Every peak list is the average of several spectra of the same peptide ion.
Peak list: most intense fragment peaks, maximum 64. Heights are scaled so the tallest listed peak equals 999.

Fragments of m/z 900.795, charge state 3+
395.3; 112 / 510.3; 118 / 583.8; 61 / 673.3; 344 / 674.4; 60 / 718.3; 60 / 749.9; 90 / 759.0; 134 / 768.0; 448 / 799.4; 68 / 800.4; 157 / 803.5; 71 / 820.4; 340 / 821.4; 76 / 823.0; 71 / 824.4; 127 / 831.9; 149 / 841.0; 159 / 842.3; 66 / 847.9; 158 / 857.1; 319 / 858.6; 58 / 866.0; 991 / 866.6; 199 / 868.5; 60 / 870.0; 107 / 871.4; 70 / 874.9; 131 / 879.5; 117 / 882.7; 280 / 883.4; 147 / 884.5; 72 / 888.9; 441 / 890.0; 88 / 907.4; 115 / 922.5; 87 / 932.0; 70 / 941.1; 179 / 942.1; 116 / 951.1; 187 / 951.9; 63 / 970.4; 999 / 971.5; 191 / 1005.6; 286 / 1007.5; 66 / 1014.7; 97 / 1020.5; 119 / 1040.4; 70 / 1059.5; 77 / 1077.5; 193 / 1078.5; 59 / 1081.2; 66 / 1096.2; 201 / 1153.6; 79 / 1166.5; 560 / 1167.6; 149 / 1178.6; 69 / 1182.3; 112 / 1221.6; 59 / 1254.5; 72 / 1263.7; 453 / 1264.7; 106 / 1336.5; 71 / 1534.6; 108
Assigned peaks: 395.3 -> y3; 510.3 -> y4; 673.3 -> y5; 820.4 -> y6; 907.4 -> y7; 1020.5 -> y8; 1077.5 -> y9; 1178.6 -> y10; 1534.6 -> y14; 768.0 -> y14(2+); 866.0 -> y16(2+); 922.5 -> y17(2+); 951.1 -> y18(2+); 1007.5 -> y19(2+); 1081.2 -> y20(2+); 800.4 -> b8; 970.4 -> b10; 1166.5 -> b12; 583.8 -> b12(2+); 718.3 -> b15(2+); 841.0 -> b18(2+); 941.1 -> b20(2+); 1014.7 -> b21(2+); 1096.2 -> b22(2+); 1153.6 -> b23(2+); 1182.3 -> b24(2+); 1059.5 -> y9-H2O; 759.0 -> y14-H2O(2+); 857.1 -> y16-H2O(2+); 831.9 -> b18-H2O(2+); 932.0 -> b20-H2O(2+); 1005.6 -> b21-H2O(2+); 1263.7 -> b13 or b25(2+); 674.4 -> y5 M+1; 821.4 -> y6 M+1; 971.5 -> b10 M+1; 1078.5 -> y9 M+1; 1167.6 -> b12 M+1
Proposed peptide: VVAQAAM(+15.99)LGIPVPATSTGLSFYDGYR (firm)
Chemical formula: C122H190N30O37S; Calculated monoisotopic mass: 2699.3629 Da; Protein match: 6-phosphogluconate dehydrogenase, decarboxylating (SPBC660.16, P78812); Taxon: Schizosaccharomyces pombe; Order not shown by the fragments: V1-A6, P11-V12, P13-T15, Y25-R26

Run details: The sample was obtained from Schizosaccharomyces pombe. Peptides were fragmented with CID. MS2 resolution: low (0.5 m/z tolerance).